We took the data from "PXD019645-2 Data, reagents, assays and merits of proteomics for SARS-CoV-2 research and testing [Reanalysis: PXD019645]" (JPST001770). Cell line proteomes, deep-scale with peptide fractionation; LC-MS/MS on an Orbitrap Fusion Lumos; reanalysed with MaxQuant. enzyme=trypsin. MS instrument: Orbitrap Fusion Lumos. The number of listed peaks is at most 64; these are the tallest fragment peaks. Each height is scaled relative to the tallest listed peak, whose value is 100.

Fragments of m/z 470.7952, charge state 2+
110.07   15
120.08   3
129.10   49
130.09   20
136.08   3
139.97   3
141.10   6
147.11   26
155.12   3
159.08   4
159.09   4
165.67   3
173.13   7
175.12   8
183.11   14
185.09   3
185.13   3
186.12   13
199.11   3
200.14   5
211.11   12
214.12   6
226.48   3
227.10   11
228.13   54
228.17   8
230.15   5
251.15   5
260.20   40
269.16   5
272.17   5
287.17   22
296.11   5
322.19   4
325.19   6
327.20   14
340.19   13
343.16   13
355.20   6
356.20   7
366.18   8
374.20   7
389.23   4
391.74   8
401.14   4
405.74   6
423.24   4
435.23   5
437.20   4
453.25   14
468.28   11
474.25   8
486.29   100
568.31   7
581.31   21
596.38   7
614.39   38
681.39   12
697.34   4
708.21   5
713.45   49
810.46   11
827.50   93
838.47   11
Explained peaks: y1 at 147.11, y2 at 260.20, y4 at 486.29, y5 at 614.39, y6 at 713.45, y7 at 827.50, b2 at 228.13, b3 at 327.20, b6 at 681.39, y1-H2O at 129.10, y1-NH3 at 130.09, y4-H2O at 468.28, y5-H2O at 596.38, y7-NH3 at 810.46, y7-NH3++ at 405.74, b2-NH3 at 211.11, b7-NH3++ at 389.23, a2 at 200.14, int NV-CO at 186.12, int PE-CO at 199.11, int NV at 214.12, int PE at 227.10, int VK at 228.17, int PEL at 340.19, int KPE at 355.20
Interpretation: INVKPELK (prob. 0.99)
Modifications: none; Formula: C43H77N11O12; Calculated mass: 939.5753 Da; Intensity explained: 70%; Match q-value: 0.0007; Neutral mass: 939.576 Da; Residues whose order the peaks leave open: P5-E6